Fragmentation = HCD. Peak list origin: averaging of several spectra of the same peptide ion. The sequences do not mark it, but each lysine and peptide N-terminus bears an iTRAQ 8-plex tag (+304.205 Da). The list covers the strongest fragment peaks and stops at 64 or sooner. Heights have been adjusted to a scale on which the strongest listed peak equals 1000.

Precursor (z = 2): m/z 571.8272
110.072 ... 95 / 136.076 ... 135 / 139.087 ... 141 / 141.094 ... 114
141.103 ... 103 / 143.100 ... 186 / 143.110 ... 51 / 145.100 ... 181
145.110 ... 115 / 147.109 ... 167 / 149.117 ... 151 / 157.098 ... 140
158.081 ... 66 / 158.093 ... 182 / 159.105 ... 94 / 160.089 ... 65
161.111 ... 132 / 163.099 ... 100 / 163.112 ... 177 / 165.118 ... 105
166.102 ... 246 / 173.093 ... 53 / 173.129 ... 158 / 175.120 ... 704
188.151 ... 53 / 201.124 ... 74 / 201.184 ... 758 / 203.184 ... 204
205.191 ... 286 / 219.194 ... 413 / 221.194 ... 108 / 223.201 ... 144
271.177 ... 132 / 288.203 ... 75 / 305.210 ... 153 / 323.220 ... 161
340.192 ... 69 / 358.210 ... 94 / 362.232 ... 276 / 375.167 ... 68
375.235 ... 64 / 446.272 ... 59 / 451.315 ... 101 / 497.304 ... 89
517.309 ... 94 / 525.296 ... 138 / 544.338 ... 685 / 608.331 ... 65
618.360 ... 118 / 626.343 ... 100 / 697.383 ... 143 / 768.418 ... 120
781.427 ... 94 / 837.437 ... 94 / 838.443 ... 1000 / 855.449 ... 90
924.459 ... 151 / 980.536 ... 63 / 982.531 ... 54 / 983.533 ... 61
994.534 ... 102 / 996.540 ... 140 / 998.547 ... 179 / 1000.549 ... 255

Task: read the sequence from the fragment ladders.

Precursor m/z 571.8272, charge 2+, neutral mass 1141.640 Da.

Beginning at water plus a proton (19.018), read the y ions from the C-terminus:
y1 175.120: +156.102 = R
y2 288.203: +113.083 = L/I
y3 375.235: +87.032 = S
y4 446.272: +71.037 = A
y5 517.309: +71.037 = A
y6 618.360: +101.051 = T
y7 781.427: +163.067 = Y
Gap from the last y ion to MH+: 361.22 = G with the terminal +304.21

b ladder, read from the N-terminal end, beginning with a proton (1.007):
b1 362.232: +361.225 = G with the terminal +304.21
b2 525.296: +163.064 = Y
b3 626.343: +101.047 = T
b4 697.383: +71.040 = A
b5 768.418: +71.035 = A
b6 855.449: +87.031 = S
MH+ - H2O - last b ion: 269.19 = a gap that may be L/I + R (this step gives no order)

Sequence matched: GYTAASIR (theoretical mass 1141.640 Da). The ladders do not distinguish L from I.

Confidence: 0.99
Assigned peaks:
136.076	imm(Y)
158.093	y1-NH3
175.120	y1
271.177	y2-NH3
288.203	y2
305.210	intact tag
358.210	y3-NH3
362.232	b1
375.235	y3
446.272	y4
497.304	a2
517.309	y5
525.296	b2
608.331	b3-H2O
618.360	y6
626.343	b3
697.383	b4
768.418	b5
781.427	y7
837.437	b6-H2O
855.449	b6